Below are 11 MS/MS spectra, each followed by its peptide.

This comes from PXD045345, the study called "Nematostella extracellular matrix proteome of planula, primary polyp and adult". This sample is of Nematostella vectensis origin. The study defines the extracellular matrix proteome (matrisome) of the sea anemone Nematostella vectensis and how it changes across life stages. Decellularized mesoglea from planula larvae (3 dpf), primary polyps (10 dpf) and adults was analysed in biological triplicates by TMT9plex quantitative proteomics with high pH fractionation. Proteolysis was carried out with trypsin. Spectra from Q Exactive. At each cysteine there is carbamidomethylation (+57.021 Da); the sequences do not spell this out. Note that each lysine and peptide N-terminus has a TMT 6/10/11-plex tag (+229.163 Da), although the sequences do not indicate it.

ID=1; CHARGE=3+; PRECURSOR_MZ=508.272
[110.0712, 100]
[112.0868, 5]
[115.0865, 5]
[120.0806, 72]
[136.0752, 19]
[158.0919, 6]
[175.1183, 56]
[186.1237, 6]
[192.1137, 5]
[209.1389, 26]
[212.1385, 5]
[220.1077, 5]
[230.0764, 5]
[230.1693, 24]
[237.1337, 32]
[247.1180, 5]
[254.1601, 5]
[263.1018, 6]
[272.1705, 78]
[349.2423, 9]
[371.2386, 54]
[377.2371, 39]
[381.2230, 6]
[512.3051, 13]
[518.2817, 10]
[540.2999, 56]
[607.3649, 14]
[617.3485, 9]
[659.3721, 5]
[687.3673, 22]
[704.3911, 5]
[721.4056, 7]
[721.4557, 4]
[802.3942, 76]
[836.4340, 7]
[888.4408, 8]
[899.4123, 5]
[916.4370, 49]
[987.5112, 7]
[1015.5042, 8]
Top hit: FYFDNVHVPR - secure
Elemental formula: C70[13C]4H104N17[15N]O17
Intensity explained: 93%
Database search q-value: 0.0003
Ion assignments: 110.0712 immonium H | 272.1705 y2+ | 802.3942 b4+ | 120.0806 immonium F | 540.2999 b2+ | 175.1183 y1+ | 371.2386 y3+ | 916.4370 b5+ | 377.2371 b1+ | 237.1337 int(VH) | 209.1389 int(VH-CO) | 230.1693 cleaved tag | 687.3673 b3+ | 136.0752 immonium Y | 607.3649 y5+ | 512.3051 a2+ | 349.2423 a1+ | 1015.5042 b6+ | 888.4408 a5+ | 987.5112 a6+ | 836.4340 y7+ | 721.4056 y6+ | 186.1237 y3++ | 263.1018 int(FD) | 158.0919 y1-NH3+ | 659.3721 a3+ | 112.0868 immonium R-NH3 | 899.4123 b5-NH3+ | 254.1601 y2-H2O+ | 230.0764 int(DN)

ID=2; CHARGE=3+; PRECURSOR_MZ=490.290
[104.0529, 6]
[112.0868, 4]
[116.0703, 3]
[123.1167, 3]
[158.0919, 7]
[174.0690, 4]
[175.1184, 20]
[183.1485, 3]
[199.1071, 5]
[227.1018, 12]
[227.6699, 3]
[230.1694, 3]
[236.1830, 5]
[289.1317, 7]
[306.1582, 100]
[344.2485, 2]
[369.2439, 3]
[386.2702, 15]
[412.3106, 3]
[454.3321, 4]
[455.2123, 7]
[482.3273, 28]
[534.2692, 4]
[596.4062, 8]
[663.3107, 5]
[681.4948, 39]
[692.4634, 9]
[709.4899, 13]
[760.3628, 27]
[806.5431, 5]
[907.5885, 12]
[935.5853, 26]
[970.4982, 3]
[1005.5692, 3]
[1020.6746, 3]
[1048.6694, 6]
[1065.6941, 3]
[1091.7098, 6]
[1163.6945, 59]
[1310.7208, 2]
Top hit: RIPLPEIDMR - secure
Elemental formula: C62[13C]4H114N17[15N]O17S
Intensity explained: 90%
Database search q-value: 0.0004
Ion assignments: 306.1582 y2+ | 1163.6945 b8+ | 681.4948 a4+ | 482.3273 b2-NH3+ | 760.3628 y6+ | 935.5853 b6+ | 175.1184 y1+ | 386.2702 b1+ | 709.4899 b4+ | 907.5885 a6+ | 227.1018 int(PE) | 692.4634 b4-NH3+ | 596.4062 b3+ | 455.2123 int(PEID) | 289.1317 y2-NH3+ | 158.0919 y1-NH3+ | 104.0529 immonium M | 1048.6694 b7+ | 663.3107 y5+ | 806.5431 b5+ | 199.1071 int(PE-CO) | 534.2692 y4+ | 112.0868 immonium R-NH3 | 970.4982 y8+ | 230.1694 cleaved tag | 1020.6746 a7+

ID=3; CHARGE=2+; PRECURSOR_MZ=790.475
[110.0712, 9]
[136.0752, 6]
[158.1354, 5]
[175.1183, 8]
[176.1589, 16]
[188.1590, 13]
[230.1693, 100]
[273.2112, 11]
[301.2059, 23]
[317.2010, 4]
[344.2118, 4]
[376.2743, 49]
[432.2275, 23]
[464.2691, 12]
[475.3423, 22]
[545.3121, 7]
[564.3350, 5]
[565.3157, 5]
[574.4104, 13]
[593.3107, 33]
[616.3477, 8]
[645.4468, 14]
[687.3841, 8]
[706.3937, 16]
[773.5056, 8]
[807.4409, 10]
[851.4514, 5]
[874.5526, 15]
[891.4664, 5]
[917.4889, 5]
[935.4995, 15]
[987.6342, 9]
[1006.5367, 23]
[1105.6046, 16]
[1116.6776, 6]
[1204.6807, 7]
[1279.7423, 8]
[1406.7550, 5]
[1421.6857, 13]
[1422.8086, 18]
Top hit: AYELTQAVVK - secure
Elemental formula: C67[13C]8H124N14[15N]2O20
Intensity explained: 73%
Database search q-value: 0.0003
Ion assignments: 230.1693 cleaved tag | 376.2743 y1+ | 593.3107 b3+ | 301.2059 b1+ | 1006.5367 b7+ | 475.3423 y2+ | 706.3937 b4+ | 1105.6046 b8+ | 935.4995 b6+ | 874.5526 y6+ | 645.4468 y4+ | 574.4104 y3+ | 464.2691 b2+ | 273.2112 a1+ | 807.4409 b5+ | 987.6342 y7+ | 1279.7423 y9+ | 773.5056 y5+ | 1204.6807 b9+ | 136.0752 immonium Y | 1116.6776 y8+ | 917.4889 b6-H2O+ | 565.3157 a3+

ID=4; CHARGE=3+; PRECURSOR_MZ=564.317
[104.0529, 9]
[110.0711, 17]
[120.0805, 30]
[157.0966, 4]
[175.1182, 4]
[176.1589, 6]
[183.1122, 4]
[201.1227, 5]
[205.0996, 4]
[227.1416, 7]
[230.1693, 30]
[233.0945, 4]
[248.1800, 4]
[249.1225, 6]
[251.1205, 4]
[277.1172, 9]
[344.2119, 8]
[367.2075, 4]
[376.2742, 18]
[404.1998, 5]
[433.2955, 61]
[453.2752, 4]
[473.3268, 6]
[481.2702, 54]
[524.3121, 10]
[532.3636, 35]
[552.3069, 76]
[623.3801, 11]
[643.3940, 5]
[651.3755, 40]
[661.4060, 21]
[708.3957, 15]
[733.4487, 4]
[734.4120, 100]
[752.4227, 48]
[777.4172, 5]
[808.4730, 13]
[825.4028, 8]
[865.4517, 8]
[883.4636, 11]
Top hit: NHAVTMFEVGK - secure
Elemental formula: C70[13C]8H125N17[15N]2O20S
Intensity explained: 90%
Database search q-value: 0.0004
Ion assignments: 734.4120 b5-H2O+ | 552.3069 b3+ | 433.2955 y2+ | 481.2702 b2+ | 752.4227 b5+ | 651.3755 b4+ | 532.3636 y3+ | 120.0805 immonium F | 230.1693 cleaved tag | 661.4060 y4+ | 376.2742 y1+ | 110.0711 immonium H | 808.4730 y5+ | 623.3801 a4+ | 883.4636 b6+ | 524.3121 a3+ | 104.0529 immonium M | 277.1172 int(FE) | 344.2119 b1+ | 865.4517 b6-H2O+ | 249.1225 int(FE-CO) | 643.3940 y4-H2O+ | 201.1227 int(VT) | 205.0996 int(TM-CO) | 183.1122 int(VT-H2O) | 233.0945 int(TM) | 453.2752 a2+ | 157.0966 int(VG)

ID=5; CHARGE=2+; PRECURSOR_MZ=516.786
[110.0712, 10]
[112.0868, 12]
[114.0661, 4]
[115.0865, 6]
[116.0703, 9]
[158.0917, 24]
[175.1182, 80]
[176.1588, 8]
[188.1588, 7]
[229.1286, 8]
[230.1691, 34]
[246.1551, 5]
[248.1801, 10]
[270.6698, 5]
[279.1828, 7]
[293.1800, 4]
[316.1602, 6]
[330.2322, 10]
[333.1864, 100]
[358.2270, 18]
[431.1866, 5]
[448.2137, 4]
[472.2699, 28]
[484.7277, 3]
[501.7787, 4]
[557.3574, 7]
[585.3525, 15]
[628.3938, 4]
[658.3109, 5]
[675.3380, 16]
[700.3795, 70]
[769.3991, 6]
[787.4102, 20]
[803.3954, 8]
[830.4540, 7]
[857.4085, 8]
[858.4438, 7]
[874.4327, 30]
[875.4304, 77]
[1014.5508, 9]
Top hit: QNIDSAR - secure
Elemental formula: C39[13C]4H74N13[15N]O15
Intensity explained: 69%
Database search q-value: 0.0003
Ion assignments: 333.1864 y3+ | 175.1182 y1+ | 700.3795 b4+ | 230.1691 cleaved tag | 472.2699 b2+ | 158.0917 y1-NH3+ | 787.4102 b5+ | 358.2270 b1+ | 675.3380 y6+ | 585.3525 b3+ | 112.0868 immonium R-NH3 | 330.2322 a1+ | 229.1286 y2-NH3+ | 557.3574 a3+ | 858.4438 b6+ | 830.4540 a6+ | 316.1602 y3-NH3+ | 769.3991 b5-H2O+ | 431.1866 y4-NH3+ | 246.1551 y2+ | 658.3109 y6-NH3+ | 448.2137 y4+

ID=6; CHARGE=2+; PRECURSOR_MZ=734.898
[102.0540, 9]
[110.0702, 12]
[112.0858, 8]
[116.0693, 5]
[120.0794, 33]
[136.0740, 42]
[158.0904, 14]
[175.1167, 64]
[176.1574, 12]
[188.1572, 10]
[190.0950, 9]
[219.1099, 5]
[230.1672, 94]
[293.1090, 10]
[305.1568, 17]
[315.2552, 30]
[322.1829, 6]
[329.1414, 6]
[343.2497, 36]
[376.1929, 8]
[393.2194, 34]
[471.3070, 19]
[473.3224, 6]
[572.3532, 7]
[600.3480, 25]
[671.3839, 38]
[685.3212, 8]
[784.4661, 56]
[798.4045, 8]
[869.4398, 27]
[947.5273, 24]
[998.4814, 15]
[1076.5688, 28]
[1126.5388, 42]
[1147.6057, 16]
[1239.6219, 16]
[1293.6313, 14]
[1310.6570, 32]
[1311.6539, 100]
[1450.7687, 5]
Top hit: IQEALYEAFR - secure
Elemental formula: C65[13C]4H106N15[15N]O19
Intensity explained: 77%
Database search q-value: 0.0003
Ion assignments: 230.1672 cleaved tag | 175.1167 y1+ | 784.4661 b5+ | 136.0740 immonium Y | 1126.5388 y9+ | 671.3839 b4+ | 343.2497 b1+ | 393.2194 y3+ | 120.0794 immonium F | 315.2552 a1+ | 1076.5688 b7+ | 869.4398 y7+ | 600.3480 b3+ | 947.5273 b6+ | 471.3070 b2+ | 305.1568 y2-NH3+ | 1147.6057 b8+ | 998.4814 y8+ | 158.0904 y1-NH3+ | 293.1090 int(YE) | 102.0540 immonium E | 376.1929 y3-NH3+ | 112.0858 immonium R-NH3 | 798.4045 y6+ | 685.3212 y5+ | 572.3532 a3+ | 322.1829 y2+ | 329.1414 int(QEA) | 219.1099 int(AF)

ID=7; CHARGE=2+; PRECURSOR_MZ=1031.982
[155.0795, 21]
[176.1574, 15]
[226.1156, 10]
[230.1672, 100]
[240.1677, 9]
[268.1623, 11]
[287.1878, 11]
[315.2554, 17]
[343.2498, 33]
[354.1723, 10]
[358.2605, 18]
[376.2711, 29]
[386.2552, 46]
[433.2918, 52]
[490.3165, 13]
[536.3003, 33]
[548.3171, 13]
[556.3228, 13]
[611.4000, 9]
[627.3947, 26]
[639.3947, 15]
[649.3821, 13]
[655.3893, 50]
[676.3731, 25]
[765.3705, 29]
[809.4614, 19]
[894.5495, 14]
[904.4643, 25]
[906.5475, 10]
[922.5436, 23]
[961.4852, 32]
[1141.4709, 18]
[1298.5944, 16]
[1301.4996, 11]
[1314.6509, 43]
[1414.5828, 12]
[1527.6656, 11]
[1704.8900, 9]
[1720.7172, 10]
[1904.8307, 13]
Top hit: LFCDTCDCLICK - probable
Elemental formula: C81[13C]8H145N19[15N]2O26S4
Intensity explained: 41%
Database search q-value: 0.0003
Ion assignments: 230.1672 cleaved tag | 343.2498 b1+ | 536.3003 y2+ | 376.2711 y1+ | 765.3705 b4+ | 1141.4709 b7+ | 358.2605 y1-H2O+ | 315.2554 a1+ | 1298.5944 y8+ | 649.3821 y3+ | 490.3165 b2+ | 1414.5828 b9+ | 1527.6656 b10+ | 1301.4996 b8+ | 1720.7172 y11+

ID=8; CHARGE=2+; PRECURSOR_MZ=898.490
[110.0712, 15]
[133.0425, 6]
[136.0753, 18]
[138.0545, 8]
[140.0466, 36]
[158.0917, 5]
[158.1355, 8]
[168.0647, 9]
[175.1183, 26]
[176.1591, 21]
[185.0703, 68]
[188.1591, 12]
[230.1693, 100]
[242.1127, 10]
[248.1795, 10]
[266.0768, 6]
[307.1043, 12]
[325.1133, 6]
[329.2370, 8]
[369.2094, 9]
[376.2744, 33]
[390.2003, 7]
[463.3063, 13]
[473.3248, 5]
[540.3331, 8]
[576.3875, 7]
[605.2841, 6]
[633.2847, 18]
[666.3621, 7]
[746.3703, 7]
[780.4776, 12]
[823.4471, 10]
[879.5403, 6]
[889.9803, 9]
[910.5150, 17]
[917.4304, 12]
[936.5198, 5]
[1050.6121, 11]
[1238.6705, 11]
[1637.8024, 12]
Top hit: CNEIGNVGFLSK - secure
Elemental formula: C73[13C]8H132N18[15N]2O23S
Intensity explained: 40%
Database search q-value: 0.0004
Ion assignments: 230.1693 cleaved tag | 376.2744 y1+ | 633.2847 b3+ | 463.3063 y2+ | 917.4304 b6+ | 780.4776 y5+ | 1050.6121 y8+ | 889.9803 prec-NH3++ | 390.2003 b1+ | 746.3703 b4+ | 576.3875 y3+ | 605.2841 a3+ | 879.5403 y6+ | 133.0425 immonium C(cam)

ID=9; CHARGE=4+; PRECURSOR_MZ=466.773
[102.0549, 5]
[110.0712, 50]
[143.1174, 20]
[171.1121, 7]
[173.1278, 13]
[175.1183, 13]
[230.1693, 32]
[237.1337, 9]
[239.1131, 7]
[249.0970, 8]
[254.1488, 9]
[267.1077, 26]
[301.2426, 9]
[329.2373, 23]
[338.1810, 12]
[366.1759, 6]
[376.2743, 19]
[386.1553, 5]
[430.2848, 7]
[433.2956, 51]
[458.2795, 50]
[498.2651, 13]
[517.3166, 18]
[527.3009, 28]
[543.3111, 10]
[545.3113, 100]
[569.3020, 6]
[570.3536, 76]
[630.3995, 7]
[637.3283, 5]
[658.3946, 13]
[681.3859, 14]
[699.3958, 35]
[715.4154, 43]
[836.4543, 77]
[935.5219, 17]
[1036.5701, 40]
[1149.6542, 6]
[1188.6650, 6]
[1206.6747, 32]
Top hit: VESLGLTVHEHGK - secure
Elemental formula: C77[13C]8H140N20[15N]2O24
Intensity explained: 92%
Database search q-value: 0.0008
Ion assignments: 545.3113 b3+ | 836.4543 y5+ | 570.3536 y3+ | 433.2956 y2+ | 458.2795 b2+ | 110.0712 immonium H | 715.4154 b5+ | 1036.5701 y7+ | 699.3958 y4+ | 230.1693 cleaved tag | 1206.6747 y9+ | 527.3009 b3-H2O+ | 267.1077 int(HE) | 329.2373 b1+ | 143.1174 int(LG-CO) | 376.2743 y1+ | 517.3166 a3+ | 935.5219 y6+ | 681.3859 y4-H2O+ | 658.3946 b4+ | 338.1810 int(TVH) | 301.2426 a1+ | 237.1337 int(VH) | 249.0970 int(HE-H2O) | 171.1121 int(LG) | 630.3995 a4+ | 239.1131 int(HE-CO) | 430.2848 a2+ | 1149.6542 y8+ | 1188.6650 y9-H2O+ | 366.1759 int(VHE) | 102.0549 immonium E

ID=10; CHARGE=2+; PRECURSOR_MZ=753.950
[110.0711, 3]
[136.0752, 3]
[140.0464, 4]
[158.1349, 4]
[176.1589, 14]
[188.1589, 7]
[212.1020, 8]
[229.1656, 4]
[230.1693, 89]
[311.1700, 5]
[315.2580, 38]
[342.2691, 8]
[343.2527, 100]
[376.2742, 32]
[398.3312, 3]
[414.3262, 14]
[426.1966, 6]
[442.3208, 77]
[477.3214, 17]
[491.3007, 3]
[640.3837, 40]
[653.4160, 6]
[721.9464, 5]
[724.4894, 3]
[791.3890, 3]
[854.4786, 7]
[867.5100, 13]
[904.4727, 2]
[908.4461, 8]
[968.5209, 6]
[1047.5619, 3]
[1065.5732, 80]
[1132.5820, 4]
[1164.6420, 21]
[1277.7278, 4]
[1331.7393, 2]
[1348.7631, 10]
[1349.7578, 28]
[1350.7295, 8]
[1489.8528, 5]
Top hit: IVPNVDYTK - secure
Elemental formula: C64[13C]8H117N13[15N]2O19
Intensity explained: 81%
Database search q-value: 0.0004
Ion assignments: 343.2527 b1+ | 230.1693 cleaved tag | 1065.5732 y7+ | 442.3208 b2+ | 640.3837 y3+ | 315.2580 a1+ | 376.2742 y1+ | 1164.6420 y8+ | 477.3214 y2+ | 414.3262 a2+ | 867.5100 b6+ | 212.1020 int(PN) | 854.4786 y5+ | 426.1966 int(PNVD) | 968.5209 y6+ | 653.4160 b4+ | 311.1700 int(VPN) | 1047.5619 y7-H2O+ | 136.0752 immonium Y

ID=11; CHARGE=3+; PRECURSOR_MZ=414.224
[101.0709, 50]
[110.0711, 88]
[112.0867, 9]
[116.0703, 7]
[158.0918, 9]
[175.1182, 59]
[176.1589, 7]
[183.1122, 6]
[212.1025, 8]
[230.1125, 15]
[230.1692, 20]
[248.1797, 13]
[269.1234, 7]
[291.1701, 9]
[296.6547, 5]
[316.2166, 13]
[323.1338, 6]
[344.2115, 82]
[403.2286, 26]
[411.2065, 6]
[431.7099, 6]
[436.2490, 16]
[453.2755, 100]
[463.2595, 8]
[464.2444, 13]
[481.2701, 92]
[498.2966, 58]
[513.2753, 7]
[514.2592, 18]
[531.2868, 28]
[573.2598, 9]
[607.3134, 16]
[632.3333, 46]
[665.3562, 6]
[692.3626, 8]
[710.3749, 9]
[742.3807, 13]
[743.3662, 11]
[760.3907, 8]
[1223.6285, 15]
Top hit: NHQTQVER - secure
Elemental formula: C48[13C]4H86N17[15N]O17
Intensity explained: 81%
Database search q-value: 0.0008
Ion assignments: 453.2755 a2+ | 481.2701 b2+ | 110.0711 immonium H | 344.2115 b1+ | 175.1182 y1+ | 101.0709 immonium Q | 632.3333 y5+ | 531.2868 y4+ | 403.2286 y3+ | 230.1692 cleaved tag | 514.2592 y4-NH3+ | 230.1125 int(QT) | 464.2444 b2-NH3+ | 316.2166 a1+ | 742.3807 y6-H2O+ | 743.3662 y6-NH3+ | 710.3749 b4+ | 112.0867 immonium R-NH3 | 158.0918 y1-NH3+ | 760.3907 y6+ | 692.3626 b4-H2O+ | 212.1025 int(QT-H2O) | 463.2595 b2-H2O+ | 513.2753 y4-H2O+ | 411.2065 b5-NH3++ | 296.6547 b3-NH3++